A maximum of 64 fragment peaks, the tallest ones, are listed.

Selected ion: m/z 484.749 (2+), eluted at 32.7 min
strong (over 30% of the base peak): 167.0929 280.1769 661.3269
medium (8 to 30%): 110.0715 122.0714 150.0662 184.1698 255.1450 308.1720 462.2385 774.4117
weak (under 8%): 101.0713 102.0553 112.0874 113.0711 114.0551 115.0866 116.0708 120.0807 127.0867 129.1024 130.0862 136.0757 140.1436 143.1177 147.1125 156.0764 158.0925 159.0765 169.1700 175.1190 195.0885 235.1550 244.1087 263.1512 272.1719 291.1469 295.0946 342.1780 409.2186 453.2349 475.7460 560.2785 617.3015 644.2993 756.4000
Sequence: H(cam)LTSNSPR 0.45; else (cam)-HLTSNSPR 0.40
Positional isomers that this scan does not fully resolve.
Neutral mass: 967.483 Da
Matched peaks (top candidate): 167.0929 -> a1 | 661.3269 -> y6 | 280.1769 -> a2 | 774.4117 -> y7 | 110.0715 -> imm(H) | 308.1720 -> b2 | 255.1450 -> y2-NH3 | 175.1190 -> y1 | 560.2785 -> y5 | 475.7460 -> precursor-H2O^2+ | 272.1719 -> y2 | 158.0925 -> y1-NH3 | 756.4000 -> y7-H2O | 112.0874 -> imm(R-NH3) | 409.2186 -> b3 | 644.2993 -> y6-NH3 | 342.1780 -> y3-NH3

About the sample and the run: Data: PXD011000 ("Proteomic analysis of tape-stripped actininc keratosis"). Species sampled: Homo sapiens. Recorded for this sample: material: skin stratum corneum (tape strip); clinical group: actinic keratosis lesion. The proteins underwent trypsin digestion. MS/MS on Q Exactive, fragmentation by HCD.